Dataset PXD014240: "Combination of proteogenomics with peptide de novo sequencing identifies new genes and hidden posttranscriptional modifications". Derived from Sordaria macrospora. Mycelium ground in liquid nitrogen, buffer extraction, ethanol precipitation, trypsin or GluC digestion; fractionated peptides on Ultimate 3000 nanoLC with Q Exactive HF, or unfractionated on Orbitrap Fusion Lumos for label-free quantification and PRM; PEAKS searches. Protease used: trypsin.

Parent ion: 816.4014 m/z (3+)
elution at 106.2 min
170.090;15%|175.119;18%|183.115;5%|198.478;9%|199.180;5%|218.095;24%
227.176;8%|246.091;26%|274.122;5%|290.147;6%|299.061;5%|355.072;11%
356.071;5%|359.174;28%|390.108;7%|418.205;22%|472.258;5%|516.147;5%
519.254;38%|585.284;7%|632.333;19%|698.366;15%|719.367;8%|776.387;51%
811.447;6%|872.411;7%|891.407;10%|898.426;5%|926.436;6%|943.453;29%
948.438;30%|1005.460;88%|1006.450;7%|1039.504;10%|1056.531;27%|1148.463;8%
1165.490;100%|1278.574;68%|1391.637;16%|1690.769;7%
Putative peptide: NMILN(+0.98)GIDALIIC(+57.02)GGDGSLTGADR 95%
Mods: deamidation on N5 and carbamidomethylation on C13 | Molecular formula: C101H171N29O37S2 | Calculated monoisotopic mass: 2446.1832 Da | Explained intensity: 85% | Bonds covered: 18 of 23 | Protein match: ATP-dependent 6-phosphofructokinase (SMACR_01314, A0A8S8ZWE2) | Residues: 152-175 | Taxon: Sordaria macrospora | Neutral mass: 2446.182 Da | Order not shown by the fragments: N1-M2, N5-D8, G21-A22
Annotation:
* 175.119 = y1
* 199.180 = int. IL-CO
* 218.095 = a2
* 227.176 = int. IL
* 246.091 = b2
* 274.122 = int. IC(+57.02)
* 290.147 = y2
* 359.174 = b3
* 390.108 = int. C(+57.02)GGD
* 418.205 = y4
* 472.258 = b4
* 519.254 = y5
* 632.333 = y6
* 719.367 = y7
* 776.387 = y8
* 872.411 = b8
* 891.407 = y9
* 926.436 = b9-NH3
* 943.453 = b9
* 948.438 = y10
* 1005.460 = y11
* 1039.504 = b10-NH3
* 1056.531 = b10
* 1148.463 = y12-NH3
* 1165.490 = y12
* 1278.574 = y13